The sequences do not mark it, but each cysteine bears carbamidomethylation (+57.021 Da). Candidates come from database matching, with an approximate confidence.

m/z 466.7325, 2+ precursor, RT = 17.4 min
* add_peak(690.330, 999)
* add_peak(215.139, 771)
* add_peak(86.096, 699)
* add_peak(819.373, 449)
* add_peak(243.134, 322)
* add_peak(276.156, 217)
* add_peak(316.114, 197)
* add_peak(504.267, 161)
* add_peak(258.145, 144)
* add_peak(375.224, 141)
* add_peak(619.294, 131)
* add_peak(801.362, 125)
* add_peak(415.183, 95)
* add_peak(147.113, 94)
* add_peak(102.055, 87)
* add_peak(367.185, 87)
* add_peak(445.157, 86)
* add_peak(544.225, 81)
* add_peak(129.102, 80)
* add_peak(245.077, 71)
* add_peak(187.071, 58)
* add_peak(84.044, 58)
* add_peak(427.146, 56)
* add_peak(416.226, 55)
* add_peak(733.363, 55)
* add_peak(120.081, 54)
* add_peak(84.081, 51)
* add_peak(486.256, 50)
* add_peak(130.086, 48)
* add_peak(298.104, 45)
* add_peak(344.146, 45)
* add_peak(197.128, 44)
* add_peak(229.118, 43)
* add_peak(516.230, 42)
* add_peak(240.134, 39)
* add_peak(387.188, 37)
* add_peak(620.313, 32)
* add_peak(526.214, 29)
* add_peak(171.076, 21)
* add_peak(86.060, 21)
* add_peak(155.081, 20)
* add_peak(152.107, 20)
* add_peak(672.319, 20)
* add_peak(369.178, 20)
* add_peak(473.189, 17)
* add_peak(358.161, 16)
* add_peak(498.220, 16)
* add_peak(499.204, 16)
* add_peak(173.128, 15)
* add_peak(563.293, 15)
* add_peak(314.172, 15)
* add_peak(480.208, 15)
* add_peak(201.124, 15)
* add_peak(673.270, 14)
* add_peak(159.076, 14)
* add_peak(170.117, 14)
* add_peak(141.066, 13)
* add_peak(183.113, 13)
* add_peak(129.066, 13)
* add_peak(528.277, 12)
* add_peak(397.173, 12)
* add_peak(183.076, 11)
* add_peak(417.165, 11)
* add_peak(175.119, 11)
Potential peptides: {"LEADEVEK": "99%"}
PTMs: none
Formula: C39H65N9O17
Theoretical neutral mass: 931.4498 Da
Mass error: +0.6 ppm
Share of listed intensity explained: 85%
Backbone bonds with an ion: 7 of 7
Organism: Pisum sativum
Observed mass: 931.450 Da
Fragment annotation:
m/z 690.330: y_6
m/z 215.139: a_2
m/z 86.096: imm L/I
m/z 819.373: y_7
m/z 243.134: b_2
m/z 276.156: y_2
m/z 316.114: internal-EAD
m/z 504.267: y_4
m/z 258.145: y_2-H2O
m/z 375.224: y_3
m/z 619.294: y_5
m/z 801.362: y_7-H2O
m/z 415.183: internal-ADEV
m/z 147.113: y_1
m/z 102.055: imm E
m/z 445.157: internal-EADE
m/z 129.102: y_1-H2O
m/z 245.077: internal-DE
m/z 187.071: internal-AD
m/z 84.044: imm E-H2O
m/z 84.081: imm K-NH3
m/z 486.256: y_4-H2O
m/z 130.086: y_1-NH3
m/z 298.104: internal-EAD-H2O
m/z 344.146: internal-DEV
m/z 229.118: internal-EV
m/z 672.319: y_6-H2O
m/z 473.189: internal-DEVE
m/z 358.161: internal-EVE
m/z 314.172: b_3
m/z 201.124: internal-EV-CO
m/z 159.076: internal-AD-CO

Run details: Species of origin: Lathyrus oleraceus. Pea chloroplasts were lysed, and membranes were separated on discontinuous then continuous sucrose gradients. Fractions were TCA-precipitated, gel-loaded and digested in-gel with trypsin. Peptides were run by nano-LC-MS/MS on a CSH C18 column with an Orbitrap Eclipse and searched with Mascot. Sample conditions: material: chloroplast membrane fraction; extract: sucrose gradient membrane fraction, in-gel tryptic digest. Proteins were proteolysed with trypsin. Acquisition instrument: Orbitrap Eclipse.